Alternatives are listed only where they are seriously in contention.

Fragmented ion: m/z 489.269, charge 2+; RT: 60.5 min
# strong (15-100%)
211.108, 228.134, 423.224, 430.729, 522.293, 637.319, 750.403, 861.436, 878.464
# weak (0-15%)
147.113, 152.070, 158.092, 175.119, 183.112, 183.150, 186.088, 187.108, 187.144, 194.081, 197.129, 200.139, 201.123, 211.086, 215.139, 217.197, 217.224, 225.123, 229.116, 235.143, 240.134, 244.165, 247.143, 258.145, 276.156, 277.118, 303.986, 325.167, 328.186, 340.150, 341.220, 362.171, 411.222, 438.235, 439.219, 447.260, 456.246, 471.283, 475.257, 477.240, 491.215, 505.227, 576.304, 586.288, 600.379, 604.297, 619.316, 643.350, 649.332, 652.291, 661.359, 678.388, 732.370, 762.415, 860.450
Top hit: VQIDVFEK (prob. 0.99)
Matched intensity: 77%
Cleavages seen: 7 of 7
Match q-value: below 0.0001
Protein match: Prenylcysteine oxidase 1-like (PCYOX1L, Q0P5H1)
Residues: 52-59
Protein's organism: Bos taurus
Ions assigned: y_1 (147.113), a_2 (200.139), internal ID-CO (201.123), b_2-NH3 (211.108), b_2 (228.134), internal ID (229.116), internal VF (247.143), y_2-H2O (258.145), y_2 (276.156), internal FE (277.118), internal IDV (328.186), b_3 (341.220), internal DVF (362.171), y_3 (423.224), y_7-H2O 2+ (430.729), b_4-H2O (438.235), b_4-NH3 (439.219), b_4 (456.246), internal IDVF (475.257), internal DVFE (491.215), y_4 (522.293), y_5 (637.319), y_6 (750.403), y_7-H2O (860.450), y_7-NH3 (861.436), y_7 (878.464)

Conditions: Organism: Bos taurus. Experimental condition: material: testes parenchyma. The proteins were cleaved with trypsin. The fragmentation method was HCD, and the measurements were made on Q Exactive.